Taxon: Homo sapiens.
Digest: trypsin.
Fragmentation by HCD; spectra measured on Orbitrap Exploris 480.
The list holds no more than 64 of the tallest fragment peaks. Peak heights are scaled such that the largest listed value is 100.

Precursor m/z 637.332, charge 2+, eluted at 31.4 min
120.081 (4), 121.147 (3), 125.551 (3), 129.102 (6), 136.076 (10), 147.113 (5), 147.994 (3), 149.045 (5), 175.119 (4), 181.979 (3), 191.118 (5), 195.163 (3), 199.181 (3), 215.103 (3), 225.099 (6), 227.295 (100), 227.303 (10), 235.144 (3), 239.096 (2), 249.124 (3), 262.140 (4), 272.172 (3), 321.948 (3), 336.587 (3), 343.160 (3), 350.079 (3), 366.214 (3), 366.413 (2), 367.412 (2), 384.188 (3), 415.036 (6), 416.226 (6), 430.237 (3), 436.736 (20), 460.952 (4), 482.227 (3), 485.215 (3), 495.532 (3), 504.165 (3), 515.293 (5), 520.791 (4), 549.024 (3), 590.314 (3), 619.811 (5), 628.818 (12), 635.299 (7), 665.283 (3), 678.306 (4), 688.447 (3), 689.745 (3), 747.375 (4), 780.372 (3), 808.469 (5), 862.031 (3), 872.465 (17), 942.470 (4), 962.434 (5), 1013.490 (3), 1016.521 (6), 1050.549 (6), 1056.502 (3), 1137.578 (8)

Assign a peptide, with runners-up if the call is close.
SGLGSPM[Oxidation]IVGSPR
Estimated probability: 90%
Also possible: SGLGSP[Oxidation]MIVGSPR (confidence 5%)
The site of the modification is ambiguous.

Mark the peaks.
y1+ (175.119), y2+ (272.172), b5-H2O+ (384.188), y4+ (416.226), y8++ (436.736), y5+ (515.293), precursor-NH3++ (628.818), y8-CH4SO+ (808.469), y8+ (872.465), y9-NH3+ (942.470), y10+ (1016.521)

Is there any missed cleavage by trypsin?
Zero missed sites.

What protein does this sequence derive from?
Myeloid-associated differentiation marker (MYADM, Q96S97), residues 18 to 30.

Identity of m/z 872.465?
The ion y8+ gives the peak at m/z 872.465; it corresponds to the last 8 residues (PMIVGSPR), charge 1+.